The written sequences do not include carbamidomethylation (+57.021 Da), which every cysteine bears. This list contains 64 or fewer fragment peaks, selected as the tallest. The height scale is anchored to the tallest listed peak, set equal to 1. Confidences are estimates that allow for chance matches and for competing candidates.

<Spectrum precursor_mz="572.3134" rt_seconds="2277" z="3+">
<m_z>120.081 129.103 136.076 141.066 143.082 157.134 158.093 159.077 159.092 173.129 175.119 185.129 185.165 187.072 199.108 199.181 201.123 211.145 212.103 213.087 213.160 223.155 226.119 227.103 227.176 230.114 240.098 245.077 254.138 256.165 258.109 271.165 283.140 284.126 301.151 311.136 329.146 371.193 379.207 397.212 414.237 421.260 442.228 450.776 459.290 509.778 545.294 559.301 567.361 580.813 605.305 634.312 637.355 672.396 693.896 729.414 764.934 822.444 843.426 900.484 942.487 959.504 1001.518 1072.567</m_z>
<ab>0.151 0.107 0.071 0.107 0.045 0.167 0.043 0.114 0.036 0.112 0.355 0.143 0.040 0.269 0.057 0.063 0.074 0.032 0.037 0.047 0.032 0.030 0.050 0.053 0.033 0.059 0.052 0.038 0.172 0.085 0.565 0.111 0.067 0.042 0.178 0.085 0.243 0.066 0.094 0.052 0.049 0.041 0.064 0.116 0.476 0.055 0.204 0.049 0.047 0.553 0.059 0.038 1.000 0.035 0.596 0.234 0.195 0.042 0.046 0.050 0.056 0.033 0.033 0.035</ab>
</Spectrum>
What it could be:
1. ADAAILAATGVRPEGFR (confidence 0.99)
PTMs: none
Elemental formula: C75H123N23O23
Mass error: +1.3 ppm
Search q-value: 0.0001
Protein match: Polysaccharide deacetylase domain protein (MXAN_1945, Q1DAZ0)
Position in protein: 109-125
Organism: Myxococcus xanthus
Neutral mass: 1713.918 Da
Stretches of unproven order: T9-R12, P13-E14, G15-F16
Peak labels: 120.081: imm(F); 143.082: int AA; 157.134: int AI-CO; 158.093: y1-NH3; 159.077: a2; 175.119: y1; 185.129: int AI; 187.072: b2; 199.108: int PE-CO; 199.181: int IL-CO; 227.103: int PE; 227.176: int IL; 230.114: a3; 240.098: b3-H2O; 256.165: int AAI; 258.109: b3; 284.126: int PEG; 301.151: a4; 311.136: b4-H2O; 329.146: b4; 371.193: int DAAI; 379.207: y3; 414.237: a5; 442.228: b5; 509.778: y9(2+); 545.294: y10(2+); 580.813: y11(2+); 605.305: y5; 637.355: y12(2+); 693.896: y13(2+); 729.414: y14(2+); 764.934: y15(2+); 822.444: y16(2+); 1001.518: y9-NH3

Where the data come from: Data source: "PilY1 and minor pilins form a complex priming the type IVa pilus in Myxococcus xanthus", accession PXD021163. The sample material stems from Myxococcus xanthus DK 1622. The proteins were cleaved with trypsin. Instrument for these spectra: Q Exactive.